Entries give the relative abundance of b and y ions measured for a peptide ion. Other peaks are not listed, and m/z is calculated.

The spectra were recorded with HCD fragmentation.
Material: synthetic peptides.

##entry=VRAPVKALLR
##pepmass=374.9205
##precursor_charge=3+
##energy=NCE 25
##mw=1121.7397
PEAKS
164.111; 1 (b3++)
175.119; 7 (y1)
212.637; 3 (b4++)
236.666; 2 (y4++)
256.177; 3 (b2)
262.171; 1 (b5++)
288.203; 12 (y2)
300.713; 13 (y5++)
326.219; 2 (b6++)
327.214; 17 (b3)
361.737; 16 (b7++)
398.774; 1 (y7++)
401.287; 31 (y3)
418.279; 3 (b8++)
424.267; 3 (b4)
434.292; 2 (y8++)
472.324; 100 (y4)
474.821; 1 (b9++)
512.343; 1 (y9++)
523.335; 74 (b5)
600.419; 26 (y5)
651.430; 10 (b6)
699.488; 1 (y6)
722.467; 1 (b7)

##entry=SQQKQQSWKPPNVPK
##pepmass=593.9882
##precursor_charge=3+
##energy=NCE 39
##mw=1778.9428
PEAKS
147.113; 49 (y1)
216.098; 42 (b2)
244.166; 95 (y2)
326.195; 19 (y6++)
343.234; 5 (y3)
344.156; 14 (b3)
457.277; 3 (y4)
472.251; 6 (b4)
554.330; 21 (y5)
600.310; 16 (b5)
613.817; 5 (b10++)
651.382; 100 (y6)
718.904; 3 (y12++)
728.369; 7 (b6)
779.477; 9 (y7)
815.401; 4 (b7)
1001.480; 4 (b8)

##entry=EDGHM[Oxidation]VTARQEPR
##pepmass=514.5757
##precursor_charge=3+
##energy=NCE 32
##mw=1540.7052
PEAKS
175.119; 8 (y1)
245.077; 3 (b2)
272.172; 100 (y2)
343.191; 1 (y5++)
378.709; 9 (y6++)
401.214; 1 (y3)
429.233; 16 (y7++)
439.157; 6 (b4)
478.767; 34 (y8++)
529.273; 6 (y4)
552.285; 40 (y9++)
571.256; 2 (b10++)
586.193; 2 (b5)
620.814; 8 (y10++)
635.778; 10 (b11++)
649.325; 19 (y11++)
685.374; 6 (y5)
706.839; 8 (y12++)

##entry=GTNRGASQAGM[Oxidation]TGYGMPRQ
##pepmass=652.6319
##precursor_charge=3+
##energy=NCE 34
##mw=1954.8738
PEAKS
147.076; 17 (y1)
159.076; 6 (b2)
200.619; 2 (y3++)
303.178; 3 (y2)
386.688; 5 (b8++)
400.230; 63 (y3)
404.692; 3 (y7++)
422.207; 4 (b9++)
429.220; 5 (b4)
450.718; 8 (b10++)
486.242; 5 (b5)
531.271; 14 (y4)
557.279; 19 (b6)
588.292; 100 (y5)
644.311; 16 (b7)
751.356; 46 (y6)
772.370; 37 (b8)
808.377; 84 (y7)
843.407; 24 (b9)
900.428; 46 (b10)
909.425; 55 (y8)
1047.464; 7 (b11)
1113.482; 6 (y10)
1205.533; 4 (b13)